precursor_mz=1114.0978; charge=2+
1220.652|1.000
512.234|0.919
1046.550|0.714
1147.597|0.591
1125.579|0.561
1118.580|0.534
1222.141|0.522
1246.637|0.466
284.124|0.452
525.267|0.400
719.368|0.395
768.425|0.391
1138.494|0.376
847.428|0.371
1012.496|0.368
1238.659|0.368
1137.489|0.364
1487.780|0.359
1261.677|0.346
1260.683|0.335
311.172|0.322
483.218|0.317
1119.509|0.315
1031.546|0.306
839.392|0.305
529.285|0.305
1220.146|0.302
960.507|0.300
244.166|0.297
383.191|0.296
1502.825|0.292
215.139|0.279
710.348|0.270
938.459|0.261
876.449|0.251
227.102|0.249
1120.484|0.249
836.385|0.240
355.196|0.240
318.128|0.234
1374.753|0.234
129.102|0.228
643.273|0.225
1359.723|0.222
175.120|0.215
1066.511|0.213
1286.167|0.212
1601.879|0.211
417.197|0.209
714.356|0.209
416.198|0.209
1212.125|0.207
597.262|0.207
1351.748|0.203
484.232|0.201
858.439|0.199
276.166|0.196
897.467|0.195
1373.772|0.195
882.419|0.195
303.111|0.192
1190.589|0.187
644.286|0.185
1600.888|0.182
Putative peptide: TLISDAQFLILDEPAAGLDPK
How sure: good
Not ruled out: nothing close
Precursor mass error: +1.2 ppm; Share of listed intensity explained: 25%; Source protein: ABC transporter related (Amuc_1168, B2URA8); Protein positions: 151-171; Protein's organism: Akkermansia muciniphila; Observed mass: 2226.181 Da
Fragment annotation:
ion	m/z
y1-H2O	129.102
b2	215.139
y2	244.166
int GLDP	383.191
int PAAGLD	525.267
y8	768.425
b8-H2O	858.439
b8	876.449
y9	897.467
y10	1012.496
y11	1125.579
y12-H2O	1220.652
y12	1238.659
y13	1351.748

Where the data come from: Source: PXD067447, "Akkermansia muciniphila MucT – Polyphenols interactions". Taxonomy: Akkermansia muciniphila ATCC BAA-835. Sample details: strain: MucT (ATCC BAA-835); material: cells; medium: basal medium; treatment: vehicle control; time: 12 h. For digestion, trypsin was used. Acquired on Orbitrap Exploris 480 with HCD.